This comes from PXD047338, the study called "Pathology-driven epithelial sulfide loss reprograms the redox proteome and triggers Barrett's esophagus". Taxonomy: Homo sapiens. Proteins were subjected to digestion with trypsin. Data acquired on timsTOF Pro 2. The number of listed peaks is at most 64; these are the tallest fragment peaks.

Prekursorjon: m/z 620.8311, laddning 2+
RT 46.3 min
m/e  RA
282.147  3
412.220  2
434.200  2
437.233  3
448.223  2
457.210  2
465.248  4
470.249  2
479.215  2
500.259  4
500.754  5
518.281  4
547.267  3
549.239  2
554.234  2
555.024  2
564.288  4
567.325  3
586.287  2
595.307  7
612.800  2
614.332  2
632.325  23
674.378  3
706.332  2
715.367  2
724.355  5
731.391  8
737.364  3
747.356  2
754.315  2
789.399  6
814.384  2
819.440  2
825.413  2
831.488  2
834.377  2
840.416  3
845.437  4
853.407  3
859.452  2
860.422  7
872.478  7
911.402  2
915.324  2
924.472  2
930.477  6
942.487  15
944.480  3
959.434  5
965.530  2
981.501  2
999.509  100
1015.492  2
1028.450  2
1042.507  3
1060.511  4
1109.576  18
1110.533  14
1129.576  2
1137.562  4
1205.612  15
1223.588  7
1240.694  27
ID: LQGPNVNLEEK (0.99)
Elemental formula: C53H89N15O19
Calculated monoisotopic mass: 1239.6459 Da
Mass error: +1.4 ppm
Intensity explained: 47%
Bonds covered: 7 of 10
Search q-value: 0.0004
Protein match: Interleukin-1 receptor antagonist protein (IL1RN, P18510)
Protein positions: 60-70
Annotated peaks: b3-NH3 282.147 | y9^2 500.259 | y4 518.281 | y10^2 564.288 | y5 632.325 | y6 731.391 | b8-NH3 819.440 | y7 845.437 | y8-H2O 924.472 | y8 942.487 | y9-H2O 981.501 | y9 999.509 | y10-NH3 1110.533